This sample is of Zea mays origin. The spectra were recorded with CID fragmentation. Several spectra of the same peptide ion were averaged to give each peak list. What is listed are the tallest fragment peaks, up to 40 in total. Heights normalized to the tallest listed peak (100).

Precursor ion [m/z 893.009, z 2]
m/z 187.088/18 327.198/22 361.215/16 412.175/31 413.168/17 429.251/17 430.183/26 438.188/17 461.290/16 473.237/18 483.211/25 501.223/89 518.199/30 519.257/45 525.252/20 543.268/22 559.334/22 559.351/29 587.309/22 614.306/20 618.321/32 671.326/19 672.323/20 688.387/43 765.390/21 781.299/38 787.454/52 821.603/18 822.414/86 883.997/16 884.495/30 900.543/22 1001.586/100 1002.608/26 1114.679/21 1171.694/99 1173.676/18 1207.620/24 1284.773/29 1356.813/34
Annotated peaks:
361.215,y3 +SVR
559.351,y5 +VV
688.387,y6 +E
787.454,y7 +V
900.543,y8 +L
1001.586,y9 +T
1114.679,y10 +L
1171.694,y11 +G
1284.773,y12 +L
430.183,b5
501.223,b6 +A
614.306,b7 +L
671.326,b8 +G
412.175,b5-H2O
483.211,b6-H2O
883.997,prec-H2O++
884.495,prec-NH3++
Proposed peptides:
* AADTAALGLTLVEVVSVR (99%)
Modifications: none | Elemental formula: C78H137N21O26 | Theoretical neutral mass: 1784.0044 Da | Backbone bonds with an ion: 10 of 17